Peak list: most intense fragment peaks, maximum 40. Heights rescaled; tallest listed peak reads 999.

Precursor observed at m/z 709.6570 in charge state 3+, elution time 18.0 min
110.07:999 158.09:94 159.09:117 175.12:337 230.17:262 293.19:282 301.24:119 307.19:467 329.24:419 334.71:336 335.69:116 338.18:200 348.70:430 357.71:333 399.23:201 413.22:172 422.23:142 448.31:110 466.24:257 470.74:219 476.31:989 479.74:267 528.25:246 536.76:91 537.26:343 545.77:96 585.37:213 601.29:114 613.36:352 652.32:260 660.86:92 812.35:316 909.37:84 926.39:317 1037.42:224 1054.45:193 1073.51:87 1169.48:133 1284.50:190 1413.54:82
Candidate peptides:
  [+229.1629]-VFHTEDDQNC[+57.0215]WQYR [0.99]
Modifications: a TMT 6/10/11-plex tag on the N-terminus and carbamidomethylation on C10 | Calculated monoisotopic mass: 2125.9479 Da | Precursor mass error: +0.6 ppm | Backbone bonds with an ion: 13 of 13 | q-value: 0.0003 | Order not shown by the fragments: none
Interpreted peaks: 175.12 is y1; 338.18 is y2; 466.24 is y3; 652.32 is y4; 812.35 is y5; 926.39 is y6; 1054.45 is y7; 1169.48 is y8; 1284.50 is y9; 1413.54 is y10; 329.24 is b1; 476.31 is b2; 613.36 is b3; 307.19 is b3(2+); 357.71 is b4(2+); 422.23 is b5(2+); 479.74 is b6(2+); 1073.51 is b7; 537.26 is b7(2+); 601.29 is b8(2+); 158.09 is y1-NH3; 909.37 is y6-NH3; 1037.42 is y7-NH3; 348.70 is b4-H2O(2+); 413.22 is b5-H2O(2+); 470.74 is b6-H2O(2+); 528.25 is b7-H2O(2+); 301.24 is a1; 448.31 is a2; 585.37 is a3; 110.07 is immonium H; 159.09 is immonium W; 230.17 is whole tag

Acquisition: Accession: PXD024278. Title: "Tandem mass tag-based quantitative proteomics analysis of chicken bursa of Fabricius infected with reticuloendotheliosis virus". Derived from Gallus gallus. Recorded for this sample: strain: specific-pathogen-free chicken; material: bursa of Fabricius; fraction: 5. Digestion of the proteins employed trypsin. MS/MS on Q Exactive Plus, fragmentation by HCD.